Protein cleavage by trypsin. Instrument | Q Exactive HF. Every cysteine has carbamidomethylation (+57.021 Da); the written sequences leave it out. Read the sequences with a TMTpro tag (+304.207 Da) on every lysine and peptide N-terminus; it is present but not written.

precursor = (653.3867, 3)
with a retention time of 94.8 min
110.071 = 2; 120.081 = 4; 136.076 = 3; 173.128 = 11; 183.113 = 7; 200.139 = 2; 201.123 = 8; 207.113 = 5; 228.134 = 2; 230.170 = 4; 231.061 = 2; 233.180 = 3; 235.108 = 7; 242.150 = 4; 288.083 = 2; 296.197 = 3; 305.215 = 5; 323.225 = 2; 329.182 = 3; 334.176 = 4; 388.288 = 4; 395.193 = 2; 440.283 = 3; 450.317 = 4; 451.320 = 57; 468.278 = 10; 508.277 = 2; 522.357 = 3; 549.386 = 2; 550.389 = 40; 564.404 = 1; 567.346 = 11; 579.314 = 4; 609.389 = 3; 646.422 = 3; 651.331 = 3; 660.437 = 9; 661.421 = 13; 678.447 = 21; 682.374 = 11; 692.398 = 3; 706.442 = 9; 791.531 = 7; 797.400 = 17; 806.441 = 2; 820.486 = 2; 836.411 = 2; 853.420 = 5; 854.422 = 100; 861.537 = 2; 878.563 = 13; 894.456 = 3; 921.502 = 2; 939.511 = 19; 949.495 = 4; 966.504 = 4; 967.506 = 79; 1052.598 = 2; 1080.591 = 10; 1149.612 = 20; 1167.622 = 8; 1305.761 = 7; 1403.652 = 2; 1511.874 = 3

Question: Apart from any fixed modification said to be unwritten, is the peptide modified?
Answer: No, nothing to report.

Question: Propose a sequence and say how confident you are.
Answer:
1. YVDDGLISLQVK (0.99)

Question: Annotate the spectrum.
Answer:
imm Y 136.076
int(IS-28) 173.128
int(IS-18) 183.113
int(QV-28) 200.139
int(IS) 201.123
int(QV) 228.134
int(DD) 231.061
int(LQ) 242.150
int(DDG) 288.083
tag ion 305.215
int(SLQ) 329.182
a1 440.283
y1 451.320
b1 468.278
y2 550.389
b2 567.346
y3-18 660.437
y3-17 661.421
y3 678.447
b3 682.374
y4 791.531
b4 797.400
b5-18 836.411
b5 854.422
y5-17 861.537
y5 878.563
a6 939.511
b6-18 949.495
b6 967.506
a7 1052.598
b7 1080.591
b8-18 1149.612
b8 1167.622

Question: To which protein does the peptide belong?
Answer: Pyruvate kinase PKM (Pkm, P11980), residues 175 to 186; number of other genes with the same peptide: 4.